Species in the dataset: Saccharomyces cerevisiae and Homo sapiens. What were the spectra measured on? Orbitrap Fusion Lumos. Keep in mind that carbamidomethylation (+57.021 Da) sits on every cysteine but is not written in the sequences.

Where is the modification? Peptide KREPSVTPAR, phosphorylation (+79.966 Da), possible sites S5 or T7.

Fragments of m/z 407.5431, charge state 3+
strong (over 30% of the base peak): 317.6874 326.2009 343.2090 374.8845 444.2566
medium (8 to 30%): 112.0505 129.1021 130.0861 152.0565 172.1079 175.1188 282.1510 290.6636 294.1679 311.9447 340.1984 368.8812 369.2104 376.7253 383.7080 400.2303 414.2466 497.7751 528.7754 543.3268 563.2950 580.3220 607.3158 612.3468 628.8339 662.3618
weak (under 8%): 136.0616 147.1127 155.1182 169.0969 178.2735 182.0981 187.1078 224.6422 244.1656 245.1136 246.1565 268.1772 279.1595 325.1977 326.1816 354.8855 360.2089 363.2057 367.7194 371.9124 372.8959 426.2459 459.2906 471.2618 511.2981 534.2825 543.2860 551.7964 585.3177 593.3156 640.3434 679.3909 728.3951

The site turns out to be S5: KREPS[+79.9663]VTPAR. For y4+ at 444.2566 and y5+ at 543.3268, S5 gives a match and placement on T7 gives none.

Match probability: 99%
Fragment assignments:
175.1188 y1+
246.1565 y2+
343.2090 y3+
172.1079 y3++
444.2566 y4+
543.3268 y5+
414.2466 b3+
511.2981 b4+
325.1977 y3-H2O+
326.1816 y3-NH3+
426.2459 y4-H2O+
612.3468 y6-H3PO4+
497.7751 y9-H3PO4++
268.1772 b2-NH3+
580.3220 b5-H3PO4+
290.6636 b5-H3PO4++
679.3909 b6-H3PO4+
340.1984 b6-H3PO4++
374.8845 prec-H3PO4+++
169.0969 internal PA
369.2104 internal VTPA